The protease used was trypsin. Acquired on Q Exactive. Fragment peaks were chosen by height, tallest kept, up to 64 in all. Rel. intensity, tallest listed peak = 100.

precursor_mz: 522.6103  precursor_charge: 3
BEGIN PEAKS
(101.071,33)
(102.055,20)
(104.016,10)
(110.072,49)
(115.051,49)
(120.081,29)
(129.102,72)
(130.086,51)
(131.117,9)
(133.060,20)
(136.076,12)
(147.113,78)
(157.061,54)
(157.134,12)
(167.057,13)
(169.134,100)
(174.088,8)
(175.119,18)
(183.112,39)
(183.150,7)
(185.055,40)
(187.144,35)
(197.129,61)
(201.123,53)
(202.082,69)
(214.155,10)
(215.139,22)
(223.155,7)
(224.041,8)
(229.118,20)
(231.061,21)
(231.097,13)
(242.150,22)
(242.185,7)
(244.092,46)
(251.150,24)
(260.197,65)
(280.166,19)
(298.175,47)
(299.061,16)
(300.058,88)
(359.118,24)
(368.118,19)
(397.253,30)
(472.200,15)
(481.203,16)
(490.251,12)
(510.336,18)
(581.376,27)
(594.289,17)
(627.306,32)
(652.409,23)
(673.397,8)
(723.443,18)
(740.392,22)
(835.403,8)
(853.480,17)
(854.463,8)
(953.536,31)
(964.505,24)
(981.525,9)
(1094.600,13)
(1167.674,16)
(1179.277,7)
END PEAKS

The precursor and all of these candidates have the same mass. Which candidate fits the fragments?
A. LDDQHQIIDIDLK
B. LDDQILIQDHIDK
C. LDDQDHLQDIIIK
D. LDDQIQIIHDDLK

D. Match counts for b and y ions: 5 for A, 6 for B, 6 for C and 10 for D.

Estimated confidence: confident, 99%
Explained peaks: 101.071 -> imm. Q, 110.072 -> imm. H, 129.102 -> y1-H2O, 130.086 -> y1-NH3, 147.113 -> y1, 201.123 -> a2, 229.118 -> b2, 242.185 -> y2-H2O, 260.197 -> y2, 359.118 -> internal DDQ, 368.118 -> internal HDD, 472.200 -> b4, 481.203 -> internal IHDD, 490.251 -> y4, 627.306 -> y5, 740.392 -> y6, 853.480 -> y7, 964.505 -> y8-NH3, 981.525 -> y8, 1094.600 -> y9